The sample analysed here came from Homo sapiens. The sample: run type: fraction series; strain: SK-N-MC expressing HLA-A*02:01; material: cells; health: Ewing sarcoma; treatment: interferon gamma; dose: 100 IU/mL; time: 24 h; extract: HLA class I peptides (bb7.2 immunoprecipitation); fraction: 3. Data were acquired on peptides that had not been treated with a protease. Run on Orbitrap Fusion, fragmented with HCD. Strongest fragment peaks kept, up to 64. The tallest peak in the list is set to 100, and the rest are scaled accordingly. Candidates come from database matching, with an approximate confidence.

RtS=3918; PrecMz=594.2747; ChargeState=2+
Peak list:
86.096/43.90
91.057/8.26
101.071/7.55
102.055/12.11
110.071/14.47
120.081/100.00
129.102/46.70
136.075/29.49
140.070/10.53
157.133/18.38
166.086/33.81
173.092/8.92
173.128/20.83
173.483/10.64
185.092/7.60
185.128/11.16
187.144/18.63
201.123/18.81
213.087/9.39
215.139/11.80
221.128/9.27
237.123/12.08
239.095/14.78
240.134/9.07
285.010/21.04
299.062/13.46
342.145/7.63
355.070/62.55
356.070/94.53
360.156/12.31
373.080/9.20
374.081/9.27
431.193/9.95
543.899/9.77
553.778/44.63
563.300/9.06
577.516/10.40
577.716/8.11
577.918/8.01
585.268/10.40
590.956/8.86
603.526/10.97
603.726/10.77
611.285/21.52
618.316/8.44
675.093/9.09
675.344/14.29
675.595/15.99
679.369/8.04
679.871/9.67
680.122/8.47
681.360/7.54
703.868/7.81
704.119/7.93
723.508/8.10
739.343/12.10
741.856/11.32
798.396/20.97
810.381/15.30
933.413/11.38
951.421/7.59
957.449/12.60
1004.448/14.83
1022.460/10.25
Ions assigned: immonium Q 101.07, a1 102.06, immonium F 120.08, y1 166.09, b2-H2O 213.09, y2 237.12, b3-H2O 360.16, b4-H2O 431.19, precursor-H2O++ 585.27, y5 611.29, y6 739.34, y7 810.38, b8-H2O 933.41, b8 951.42, y8 957.45, b9-H2O 1004.45, b9 1022.46
Call: ETFAQKMDAF
ID confidence: confident
Other candidates: none in contention
Mods: none
Molecular formula: C53H78N12O17S
Calculated monoisotopic mass: 1186.5329 Da
Share of listed intensity explained: 28%
Cleavages seen: 6 of 9
From protein: Deoxyhypusine synthase (DHPS, P49366)
Position in protein: 353-362
Residues whose order the peaks leave open: E1-T2, K6-D8